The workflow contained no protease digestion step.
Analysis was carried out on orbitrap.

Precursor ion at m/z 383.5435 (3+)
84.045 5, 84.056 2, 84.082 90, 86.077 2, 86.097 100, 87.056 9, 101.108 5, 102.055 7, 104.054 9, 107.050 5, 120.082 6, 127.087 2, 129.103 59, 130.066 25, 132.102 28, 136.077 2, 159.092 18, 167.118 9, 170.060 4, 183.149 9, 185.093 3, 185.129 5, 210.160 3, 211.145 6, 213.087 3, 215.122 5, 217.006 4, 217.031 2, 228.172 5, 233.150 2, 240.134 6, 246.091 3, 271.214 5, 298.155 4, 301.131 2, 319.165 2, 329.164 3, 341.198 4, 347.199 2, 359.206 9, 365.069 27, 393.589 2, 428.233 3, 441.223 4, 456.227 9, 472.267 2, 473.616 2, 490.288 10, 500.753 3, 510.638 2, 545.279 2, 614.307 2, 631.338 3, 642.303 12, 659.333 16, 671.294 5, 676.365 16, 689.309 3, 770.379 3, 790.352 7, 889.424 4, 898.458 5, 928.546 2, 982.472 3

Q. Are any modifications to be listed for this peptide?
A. Modifications to report: none.

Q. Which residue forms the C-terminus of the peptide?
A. L/I = leucine or isoleucine.

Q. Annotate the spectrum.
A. 84.045 [immonium E-H2O], 84.082 [immonium K-NH3], 86.097 [immonium L/I], 87.056 [immonium N], 101.108 [a1], 102.055 [immonium E], 104.054 [immonium M], 132.102 [y1], 159.092 [immonium W], 210.160 [b2-H2O], 211.145 [b2-NH3], 228.172 [b2], 233.150 [y2], 246.091 [MN internal], 301.131 [NW internal], 341.198 [b3-H2O], 359.206 [b3], 456.227 [b4-NH3], 490.288 [y4], 500.753 [b8-NH3++], 631.338 [a5], 642.303 [b5-NH3], 659.333 [b5], 676.365 [y5], 898.458 [b7-H2O]

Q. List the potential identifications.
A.
* KVMNWKETL [0.99]